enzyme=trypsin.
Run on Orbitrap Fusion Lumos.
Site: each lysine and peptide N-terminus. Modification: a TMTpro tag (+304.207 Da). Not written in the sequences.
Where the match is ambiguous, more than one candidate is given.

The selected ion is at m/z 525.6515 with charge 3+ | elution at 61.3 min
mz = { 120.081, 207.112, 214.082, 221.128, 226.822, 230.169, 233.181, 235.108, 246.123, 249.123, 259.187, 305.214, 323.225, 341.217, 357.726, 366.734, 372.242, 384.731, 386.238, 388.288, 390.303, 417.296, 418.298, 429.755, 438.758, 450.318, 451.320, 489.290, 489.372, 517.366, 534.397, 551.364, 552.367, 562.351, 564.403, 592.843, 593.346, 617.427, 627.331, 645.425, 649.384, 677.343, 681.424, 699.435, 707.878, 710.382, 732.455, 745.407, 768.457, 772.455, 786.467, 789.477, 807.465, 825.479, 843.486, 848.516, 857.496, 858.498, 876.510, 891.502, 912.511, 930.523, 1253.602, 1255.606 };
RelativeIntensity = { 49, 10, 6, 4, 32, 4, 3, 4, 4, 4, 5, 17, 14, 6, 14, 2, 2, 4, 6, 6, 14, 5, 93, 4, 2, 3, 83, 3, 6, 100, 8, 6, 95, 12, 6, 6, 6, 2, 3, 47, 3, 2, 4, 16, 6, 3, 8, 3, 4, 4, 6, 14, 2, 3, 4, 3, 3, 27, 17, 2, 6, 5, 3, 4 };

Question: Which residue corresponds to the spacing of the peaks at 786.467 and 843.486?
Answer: Delta = 57.019; match: glycine (G) (residue mass 57.021).

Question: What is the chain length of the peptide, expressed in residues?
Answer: 9 residues in total.

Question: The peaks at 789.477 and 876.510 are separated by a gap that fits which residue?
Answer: The two peaks differ by 87.033; this matches serine (S), residue mass 87.032.

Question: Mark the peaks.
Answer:
- 451.32: y1 +K
- 552.37: y2 +T
- 699.44: y3 +F
- 786.47: y4 +S
- 843.49: y5 +G
- 930.52: y6 +S
- 418.30: b1 +L
- 517.37: b2 +V
- 645.43: b3 +Q
- 732.46: b4 +S
- 789.48: b5 +G
- 876.51: b6 +S
- 681.42: y3-18
- 341.22: y3-18^2
- 768.46: y4-18
- 384.73: y4-18^2
- 825.48: y5-18
- 912.51: y6-18
- 772.46: b5-17
- 858.50: b6-18
- 390.30: a1
- 489.37: a2
- 617.43: a3
- 848.52: a6
- 207.11: int SF-28
- 221.13: int FT-28
- 235.11: int SF
- 249.12: int FT
- 120.08: immonium F
- 305.21: tag ion

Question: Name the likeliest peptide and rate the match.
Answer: LVQSGSFTK
Assignment confidence: 99%
Close rivals: -

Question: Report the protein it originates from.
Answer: Transcriptional regulator (lysR, Q6MP58), residues 28 to 36.

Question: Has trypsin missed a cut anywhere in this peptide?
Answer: None.